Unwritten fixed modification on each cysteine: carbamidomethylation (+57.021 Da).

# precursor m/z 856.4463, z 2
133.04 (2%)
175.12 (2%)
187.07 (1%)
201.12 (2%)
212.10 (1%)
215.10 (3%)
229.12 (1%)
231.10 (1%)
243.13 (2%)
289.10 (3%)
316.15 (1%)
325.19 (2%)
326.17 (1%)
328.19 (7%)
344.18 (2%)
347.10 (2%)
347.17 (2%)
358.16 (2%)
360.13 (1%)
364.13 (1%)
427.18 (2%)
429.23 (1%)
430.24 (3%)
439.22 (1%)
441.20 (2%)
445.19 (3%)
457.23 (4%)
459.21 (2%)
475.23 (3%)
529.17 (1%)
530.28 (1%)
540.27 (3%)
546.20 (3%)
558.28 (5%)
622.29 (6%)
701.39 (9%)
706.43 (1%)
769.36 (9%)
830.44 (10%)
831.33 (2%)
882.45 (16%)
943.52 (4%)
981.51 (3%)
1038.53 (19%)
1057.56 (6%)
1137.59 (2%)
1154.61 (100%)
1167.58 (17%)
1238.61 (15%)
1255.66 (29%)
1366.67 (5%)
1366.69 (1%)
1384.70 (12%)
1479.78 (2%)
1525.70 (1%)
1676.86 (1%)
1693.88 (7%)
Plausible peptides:
1. LDEVTQLAHDLTTQK (confidence 0.90)
Modified residues: none | Calculated mass: 1710.8788 Da | Intensity explained: 44% | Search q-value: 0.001 | Protein's organism: Mus musculus | Measured neutral mass: 1710.878 Da
Ions assigned: y10 (1154.61); y11 (1255.66); b5 (558.28); b4 (457.23); internal-DEVT (445.19); b5-H2O (540.27); b3 (358.16); y10-NH3 (1137.59); a2 (201.12); a4 (429.23); b2 (229.12); a5 (530.28); b4-H2O (439.22)

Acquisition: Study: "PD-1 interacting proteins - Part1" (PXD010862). This sample is of Mus musculus origin. Sample details: material: CD4+ effector T cells; extract: Strep-Tactin affinity purification of PD-1 complexes. The enzyme used for digestion was trypsin. The measurements were made on Orbitrap Fusion Lumos. These are deconvoluted peaks, so an ion of higher charge, the precursor included, can appear at its 1+ m/z.